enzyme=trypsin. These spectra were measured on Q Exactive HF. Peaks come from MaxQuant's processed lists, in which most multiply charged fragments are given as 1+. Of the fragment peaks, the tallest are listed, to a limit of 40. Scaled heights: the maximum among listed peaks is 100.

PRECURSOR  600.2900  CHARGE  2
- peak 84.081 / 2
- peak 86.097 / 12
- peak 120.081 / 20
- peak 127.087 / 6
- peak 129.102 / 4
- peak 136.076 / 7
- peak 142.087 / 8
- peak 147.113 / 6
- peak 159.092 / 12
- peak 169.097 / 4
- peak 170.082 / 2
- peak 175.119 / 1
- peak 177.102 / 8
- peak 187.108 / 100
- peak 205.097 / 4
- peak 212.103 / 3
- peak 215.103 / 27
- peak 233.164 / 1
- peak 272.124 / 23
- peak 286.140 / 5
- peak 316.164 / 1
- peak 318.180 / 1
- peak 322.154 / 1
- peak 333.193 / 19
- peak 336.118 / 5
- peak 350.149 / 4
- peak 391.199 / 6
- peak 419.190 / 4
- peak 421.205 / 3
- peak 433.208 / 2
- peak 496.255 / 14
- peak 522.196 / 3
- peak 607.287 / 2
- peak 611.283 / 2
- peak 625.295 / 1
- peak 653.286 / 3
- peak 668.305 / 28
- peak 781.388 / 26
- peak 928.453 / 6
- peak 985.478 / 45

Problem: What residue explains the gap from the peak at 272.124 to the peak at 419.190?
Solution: The separation is 147.066, consistent with phenylalanine (F) at residue mass 147.068.

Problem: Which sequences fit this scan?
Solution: DVGFIGDYWK
Confidence: very high
Runners-up: nothing close

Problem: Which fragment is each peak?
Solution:
  84.081 immonium K-NH3
  86.097 immonium L/I
  120.081 immonium F
  129.102 y1-H2O
  136.076 immonium Y
  147.113 y1
  159.092 immonium W
  177.102 GF-CO internal
  187.108 a2
  205.097 GF internal
  215.103 b2
  272.124 b3
  286.140 IGD internal
  316.164 y2-NH3
  318.180 GFI internal
  322.154 YW-CO internal
  333.193 y2
  336.118 GDY internal
  350.149 YW internal
  391.199 y6²⁺
  419.190 b4
  433.208 FIGD internal
  496.255 y3
  522.196 GDYW internal
  611.283 y4
  668.305 y5
  781.388 y6
  928.453 y7
  985.478 y8

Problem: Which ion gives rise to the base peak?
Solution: The peak at m/z 187.108 is a2: the first 2 residues (DV), charge 1+, minus CO.

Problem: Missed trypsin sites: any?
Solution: No site was missed.

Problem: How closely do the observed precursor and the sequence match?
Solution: The calculated m/z comes out at 600.2902, for an error of -0.4 ppm.

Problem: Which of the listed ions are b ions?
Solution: b2, b3 and b4.